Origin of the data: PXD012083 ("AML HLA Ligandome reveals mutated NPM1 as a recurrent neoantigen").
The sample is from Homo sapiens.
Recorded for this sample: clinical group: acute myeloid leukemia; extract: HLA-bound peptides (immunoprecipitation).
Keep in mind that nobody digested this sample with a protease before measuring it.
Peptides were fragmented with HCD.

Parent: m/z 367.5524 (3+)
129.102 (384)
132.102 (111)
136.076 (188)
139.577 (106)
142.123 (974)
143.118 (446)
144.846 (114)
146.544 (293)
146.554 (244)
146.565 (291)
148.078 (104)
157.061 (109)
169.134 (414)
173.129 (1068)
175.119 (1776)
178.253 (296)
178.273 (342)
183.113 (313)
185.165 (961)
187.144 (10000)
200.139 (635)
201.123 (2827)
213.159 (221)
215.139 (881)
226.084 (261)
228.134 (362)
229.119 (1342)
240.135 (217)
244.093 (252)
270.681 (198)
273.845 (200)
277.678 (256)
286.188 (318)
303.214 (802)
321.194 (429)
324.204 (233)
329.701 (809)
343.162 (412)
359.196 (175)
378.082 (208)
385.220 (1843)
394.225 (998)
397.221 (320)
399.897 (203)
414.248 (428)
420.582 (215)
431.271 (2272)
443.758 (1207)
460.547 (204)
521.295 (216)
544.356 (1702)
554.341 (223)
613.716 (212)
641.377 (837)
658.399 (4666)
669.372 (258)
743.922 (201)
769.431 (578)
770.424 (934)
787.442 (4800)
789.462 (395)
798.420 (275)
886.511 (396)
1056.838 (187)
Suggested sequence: TIVENIQKR (very high, 99%)
Modifications: none
Mass error: +0.4 ppm
Protein match: DNA polymerase alpha catalytic subunit (POLA1, P09884)
Position in protein: 1107-1115
Neutral mass: 1099.635 Da
Residues whose order the peaks leave open: T1-I2
Peak annotations:
ion	m/z
y1	175.119
y2	303.214
y3	431.271
y4	544.356
y5	658.399
y5++	329.701
y6	787.442
y6++	394.225
y7	886.511
y7++	443.758
b2	215.139
y2-NH3	286.188
y3-NH3	414.248
y5-NH3	641.377
y5-NH3++	321.194
y6-H2O	769.431
y6-NH3	770.424
y6-H2O++	385.220
a2	187.144
int(IV-CO)	185.165
int(NI-CO)	200.139
int(VE-CO)	201.123
int(IV)	213.159
int(EN-H2O)	226.084
int(NI)	228.134
int(VE)	229.119
int(EN)	244.093
int(VEN)	343.162